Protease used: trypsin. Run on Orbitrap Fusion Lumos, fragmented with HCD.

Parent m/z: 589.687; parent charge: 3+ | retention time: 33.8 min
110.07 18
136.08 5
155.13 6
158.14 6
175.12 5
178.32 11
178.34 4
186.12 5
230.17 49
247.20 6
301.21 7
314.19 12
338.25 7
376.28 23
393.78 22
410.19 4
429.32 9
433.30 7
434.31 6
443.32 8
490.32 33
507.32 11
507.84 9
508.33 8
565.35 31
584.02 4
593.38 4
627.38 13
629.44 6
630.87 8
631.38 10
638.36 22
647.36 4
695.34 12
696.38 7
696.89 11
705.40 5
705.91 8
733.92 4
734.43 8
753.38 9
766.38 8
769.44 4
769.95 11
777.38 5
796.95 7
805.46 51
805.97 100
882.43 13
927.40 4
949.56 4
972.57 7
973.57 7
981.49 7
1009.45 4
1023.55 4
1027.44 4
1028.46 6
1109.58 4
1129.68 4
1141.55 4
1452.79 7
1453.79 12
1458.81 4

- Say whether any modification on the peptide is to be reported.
  Yes. Present: a TMT 6/10/11-plex tag on K2, a TMT 6/10/11-plex tag on K3 and a TMT 6/10/11-plex tag on K9.

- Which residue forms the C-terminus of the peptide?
  K = lysine.

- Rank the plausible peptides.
  AK[TMT6plex]K[TMT6plex]VEDMMK[TMT6plex]
How sure: confident, 99%

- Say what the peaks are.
  230.17 = intact tag; 565.35 = b6²⁺; 376.28 = y1; 638.36 = y3; 393.78 = b3²⁺; 882.43 = y5; 507.32 = y2; 631.38 = b7²⁺ M+1; 507.84 = b5²⁺; 753.38 = y4; 443.32 = b4²⁺; 630.87 = b7²⁺; 981.49 = y6; 434.31 = b4-H2O²⁺; 584.02 = p-NH3³⁺

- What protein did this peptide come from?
  Elongation factor 2 (EEF2, P13639), residues 250 to 258.

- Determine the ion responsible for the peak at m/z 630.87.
  What appears at m/z 630.87 is b7²⁺, namely the first 7 residues (AKKVEDM), charge 2+.

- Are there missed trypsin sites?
  The sequence shows 2: after K2 and K3.